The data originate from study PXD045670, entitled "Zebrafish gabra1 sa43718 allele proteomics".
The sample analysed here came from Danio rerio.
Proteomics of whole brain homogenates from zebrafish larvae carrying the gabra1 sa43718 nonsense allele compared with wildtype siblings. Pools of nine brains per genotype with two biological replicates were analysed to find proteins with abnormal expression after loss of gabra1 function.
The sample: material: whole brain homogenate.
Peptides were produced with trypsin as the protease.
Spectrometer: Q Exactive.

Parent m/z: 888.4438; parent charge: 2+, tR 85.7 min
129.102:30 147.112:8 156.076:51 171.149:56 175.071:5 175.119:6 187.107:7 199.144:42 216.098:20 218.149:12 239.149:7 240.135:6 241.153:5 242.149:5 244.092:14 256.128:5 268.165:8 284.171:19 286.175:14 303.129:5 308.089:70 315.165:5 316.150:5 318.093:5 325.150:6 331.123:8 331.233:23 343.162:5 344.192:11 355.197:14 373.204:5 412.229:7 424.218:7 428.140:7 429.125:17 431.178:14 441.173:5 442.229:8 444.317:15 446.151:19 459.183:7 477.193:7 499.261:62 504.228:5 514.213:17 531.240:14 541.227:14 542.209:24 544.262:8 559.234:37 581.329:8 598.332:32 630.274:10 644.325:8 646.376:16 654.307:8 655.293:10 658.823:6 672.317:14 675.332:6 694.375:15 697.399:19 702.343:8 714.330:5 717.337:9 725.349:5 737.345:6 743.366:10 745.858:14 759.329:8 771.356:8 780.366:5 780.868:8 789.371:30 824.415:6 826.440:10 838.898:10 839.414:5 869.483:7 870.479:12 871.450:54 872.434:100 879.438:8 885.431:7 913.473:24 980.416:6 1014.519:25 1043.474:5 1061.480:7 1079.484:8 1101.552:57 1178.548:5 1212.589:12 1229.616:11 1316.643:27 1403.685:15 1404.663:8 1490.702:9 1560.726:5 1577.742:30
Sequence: VVSSSSQSTSEVVSQKH - confident, 99%
Mods: none | Elemental formula: C72H122N22O30 | Backbone bonds with an ion: 16 of 16 | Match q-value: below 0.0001 | From protein: Keratin 92 (krt92, A0A8M1N5Q5) | Neutral mass: 1774.873 Da | Stretches of unproven order: none
Explained peaks: y1 at 156.076; a2 at 171.149; internal-SS at 175.071; internal-VS at 187.107; b2 at 199.144; internal-SQ at 216.098; b3-H2O at 268.165; y2 at 284.171; b3 at 286.175; internal-SSQ at 303.129; internal-VSQ at 315.165; internal-SEV at 316.150; internal-SQK at 344.192; b4-H2O at 355.197; b4 at 373.204; y3 at 412.229; b5-H2O at 442.229; y4 at 499.261; y5 at 598.332; y12 2+ at 658.823; b7 at 675.332; y6 at 697.399; y13 2+ at 702.343; y14-NH3 2+ at 737.345; y14 2+ at 745.858; y15-H2O 2+ at 780.366; y15-NH3 2+ at 780.868; y15 2+ at 789.371; y7 at 826.440; y16 2+ at 838.898; precursor-H2O 2+ at 879.438; y8 at 913.473; y9 at 1014.519; b11-H2O at 1061.480; b11 at 1079.484; y10 at 1101.552; b12 at 1178.548; y11-NH3 at 1212.589; y11 at 1229.616; y12 at 1316.643; y13 at 1403.685; y14 at 1490.702; y15-NH3 at 1560.726; y15 at 1577.742